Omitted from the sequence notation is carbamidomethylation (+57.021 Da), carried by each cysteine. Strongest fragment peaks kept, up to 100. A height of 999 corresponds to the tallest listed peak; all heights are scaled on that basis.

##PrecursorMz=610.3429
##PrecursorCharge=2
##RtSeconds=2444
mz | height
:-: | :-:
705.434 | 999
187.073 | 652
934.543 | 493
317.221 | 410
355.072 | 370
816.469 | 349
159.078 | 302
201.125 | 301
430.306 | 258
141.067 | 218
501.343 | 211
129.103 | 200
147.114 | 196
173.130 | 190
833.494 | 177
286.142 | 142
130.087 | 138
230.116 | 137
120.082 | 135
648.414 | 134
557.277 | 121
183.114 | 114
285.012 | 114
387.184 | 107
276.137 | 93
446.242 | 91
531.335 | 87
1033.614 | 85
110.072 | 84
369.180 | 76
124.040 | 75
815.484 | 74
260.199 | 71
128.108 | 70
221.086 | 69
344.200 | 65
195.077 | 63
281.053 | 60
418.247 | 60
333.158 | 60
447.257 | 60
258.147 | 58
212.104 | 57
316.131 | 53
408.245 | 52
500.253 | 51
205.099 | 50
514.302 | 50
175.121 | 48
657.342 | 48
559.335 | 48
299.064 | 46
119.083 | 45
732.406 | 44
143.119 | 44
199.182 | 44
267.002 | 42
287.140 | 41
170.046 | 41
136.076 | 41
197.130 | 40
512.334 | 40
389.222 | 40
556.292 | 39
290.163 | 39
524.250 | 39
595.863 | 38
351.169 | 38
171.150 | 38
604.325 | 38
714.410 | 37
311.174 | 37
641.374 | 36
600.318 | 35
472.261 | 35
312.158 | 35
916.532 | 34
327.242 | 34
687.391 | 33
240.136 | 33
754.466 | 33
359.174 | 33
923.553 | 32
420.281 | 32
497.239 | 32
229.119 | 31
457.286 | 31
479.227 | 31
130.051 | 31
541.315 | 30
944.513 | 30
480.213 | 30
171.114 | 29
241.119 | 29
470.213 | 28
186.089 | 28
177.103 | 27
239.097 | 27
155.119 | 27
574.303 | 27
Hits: {"GEVTQGFALGIK": "99%"}
Modified residues: none; Monoisotopic mass: 1218.6608 Da; Precursor error: +8.5 ppm; Residues the ladder does not order: G1-E2
Peak assignments: y1+ 147.11, y2+ 260.20, y3+ 317.22, y4+ 430.31, y5+ 501.34, y6+ 648.41, y7+ 705.43, y8+ 833.49, y9+ 934.54, y10+ 1033.61, b2+ 187.07, b3+ 286.14, y1-H2O+ 129.10, y1-NH3+ 130.09, y8-NH3+ 816.47, y9-H2O+ 916.53, b4-H2O+ 369.18, b5-H2O+ 497.24, a2+ 159.08, a3+ 258.15, internal-LG-CO 143.12, internal-LG 171.11, internal-VT-CO 173.13, internal-GF-CO 177.10, internal-VT-H2O 183.11, internal-QG 186.09, internal-VT 201.13, internal-GF 205.10, internal-TQ-H2O 212.10, internal-EV 229.12, internal-TQ 230.12, internal-GFA 276.14, internal-TQG 287.14, internal-QGF 333.16, internal-GFAL 389.22, immonium F 120.08

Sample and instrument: This sample is of Homo sapiens origin. Precursors were fragmented using HCD.